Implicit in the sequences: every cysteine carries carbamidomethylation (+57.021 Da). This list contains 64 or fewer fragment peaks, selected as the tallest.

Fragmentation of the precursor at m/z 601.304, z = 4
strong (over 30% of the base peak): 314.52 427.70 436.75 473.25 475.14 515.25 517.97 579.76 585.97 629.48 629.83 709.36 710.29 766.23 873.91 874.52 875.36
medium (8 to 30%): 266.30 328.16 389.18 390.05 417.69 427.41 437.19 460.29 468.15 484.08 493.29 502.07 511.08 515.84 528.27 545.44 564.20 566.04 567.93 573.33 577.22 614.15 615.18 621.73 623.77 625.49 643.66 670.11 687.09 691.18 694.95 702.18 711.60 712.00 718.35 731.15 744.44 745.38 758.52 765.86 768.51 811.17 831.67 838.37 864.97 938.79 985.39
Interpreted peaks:
709.36  y_13++
579.76  y_11++
873.91  y_16++
629.48  y_12++
766.23  y_14++
515.25  y_10++ or b_13+++
436.75  b_7++
985.39  b_8
389.18  y_3
573.33  b_9++
328.16  b_3-H2O
528.27  y_5-NH3
744.44  y_7
545.44  y_5
493.29  b_8++
Proposed sequence: HAHYFDTLCVEVADKAGVLTR, good, 90%
Calculated mass: 2401.1849 Da
Intensity explained: 32%
Backbone bonds with an ion: 8 of 20
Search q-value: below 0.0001
Organism: Escherichia coli
Precursor neutral mass: 2401.187 Da
Order not fixed by the main ion series: H1-F5, D6-T7, E11-D14, K15-A16, G17-V18, L19-R21

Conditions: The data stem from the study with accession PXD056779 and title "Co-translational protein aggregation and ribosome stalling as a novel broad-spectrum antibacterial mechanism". The analysed material came from Escherichia coli. The study examines how the antimicrobial peptide P33 kills bacteria by causing co-translational aggregation of nascent proteins into inclusion bodies. Escherichia coli was exposed to P33 at its minimum inhibitory concentration for 0 to 60 minutes, fixed, and separated into soluble and inclusion body fractions for label-free proteomics. Experimental condition: material: cells. Proteolysis: trypsin. Which instrument? LTQ Orbitrap Elite. Fragment tolerance: 0.5 m/z.